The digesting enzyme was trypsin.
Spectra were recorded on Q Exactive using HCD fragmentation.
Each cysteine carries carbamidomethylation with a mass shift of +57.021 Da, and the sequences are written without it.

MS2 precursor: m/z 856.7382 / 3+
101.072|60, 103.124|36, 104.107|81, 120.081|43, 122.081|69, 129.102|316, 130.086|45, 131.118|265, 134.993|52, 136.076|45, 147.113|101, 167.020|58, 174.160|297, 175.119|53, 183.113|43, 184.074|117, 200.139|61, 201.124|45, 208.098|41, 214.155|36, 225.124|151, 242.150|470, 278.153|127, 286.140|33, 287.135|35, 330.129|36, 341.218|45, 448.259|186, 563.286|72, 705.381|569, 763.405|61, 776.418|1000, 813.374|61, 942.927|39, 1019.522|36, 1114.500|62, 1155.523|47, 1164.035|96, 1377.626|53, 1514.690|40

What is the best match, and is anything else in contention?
{"IQVDDLNQQHNEDQQSIDGLMK": "99%"}

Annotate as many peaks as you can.
242.150 = b2; 129.102 = y1-H2O; 448.259 = y4; 225.124 = b2-NH3; 278.153 = y2; 147.113 = y1; 1164.035 = y20^2; 563.286 = y5; 1114.500 = y19^2; 763.405 = y7; 101.072 = immonium Q; 1377.626 = y12; 1155.523 = y20-NH3^2; 341.218 = b3; 130.086 = y1-NH3; 1514.690 = y13; 942.927 = y16^2; 330.129 = int. VDD; 1019.522 = y9; 214.155 = a2; 286.140 = int. IDG

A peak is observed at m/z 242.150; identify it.
The peak at m/z 242.150 is assigned to b2, which represents the first 2 residues (IQ), charge 1+.

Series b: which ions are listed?
b2 and b3.

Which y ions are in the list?
y1, y2, y4, y5, y7, y9, y12, y13, y16, y19 and y20.

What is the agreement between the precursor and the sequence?
Computed m/z 856.7380, giving +0.2 ppm error.